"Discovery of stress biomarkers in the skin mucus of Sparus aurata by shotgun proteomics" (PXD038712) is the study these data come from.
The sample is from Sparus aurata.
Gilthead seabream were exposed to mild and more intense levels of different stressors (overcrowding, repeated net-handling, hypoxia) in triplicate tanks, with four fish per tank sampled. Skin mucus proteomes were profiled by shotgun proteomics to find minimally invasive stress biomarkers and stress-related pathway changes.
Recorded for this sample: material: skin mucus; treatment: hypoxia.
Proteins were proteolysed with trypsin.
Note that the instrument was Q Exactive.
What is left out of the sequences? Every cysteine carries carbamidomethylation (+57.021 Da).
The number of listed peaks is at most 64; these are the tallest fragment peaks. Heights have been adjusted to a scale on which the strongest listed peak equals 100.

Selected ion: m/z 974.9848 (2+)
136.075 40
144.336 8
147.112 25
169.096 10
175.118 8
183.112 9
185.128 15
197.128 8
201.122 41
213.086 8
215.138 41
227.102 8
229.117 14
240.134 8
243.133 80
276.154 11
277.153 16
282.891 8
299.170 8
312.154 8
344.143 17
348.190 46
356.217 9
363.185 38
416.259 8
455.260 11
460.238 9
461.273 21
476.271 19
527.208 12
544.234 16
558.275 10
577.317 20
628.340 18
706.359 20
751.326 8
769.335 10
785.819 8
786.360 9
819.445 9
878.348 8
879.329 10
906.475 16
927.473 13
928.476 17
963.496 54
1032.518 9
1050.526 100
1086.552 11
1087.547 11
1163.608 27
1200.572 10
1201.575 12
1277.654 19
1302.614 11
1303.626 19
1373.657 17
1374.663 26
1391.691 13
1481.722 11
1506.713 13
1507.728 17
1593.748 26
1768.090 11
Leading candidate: LELSDNNLSGSLETLSEK
P(correct): 99%
Mods: none | Monoisotopic mass: 1947.9637 Da | Intensity explained: 57% | Cleavages seen: 16 of 17 | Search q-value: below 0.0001 | Protein match: Acidic leucine-rich nuclear phosphoprotein 32 family member (ANP32E, A0A671UMS9) | Residues: 69-86
What each peak is: 147.112: y1 | 276.154: y2 | 363.185: y3 | 476.271: y4 | 577.317: y5 | 706.359: y6 | 819.445: y7 | 906.475: y8 | 963.496: y9 | 1050.526: y10 | 1163.608: y11 | 1277.654: y12 | 1391.691: y13 | 1506.713: y14 | 1593.748: y15 | 243.133: b2 | 356.217: b3 | 558.275: b5 | 786.360: b7 | 1032.518: y10-H2O | 1374.663: y13-NH3 | 769.335: b7-NH3 | 215.138: a2 | 183.112: int LS-H2O | 201.122: int LS | 1507.728: y14 M+1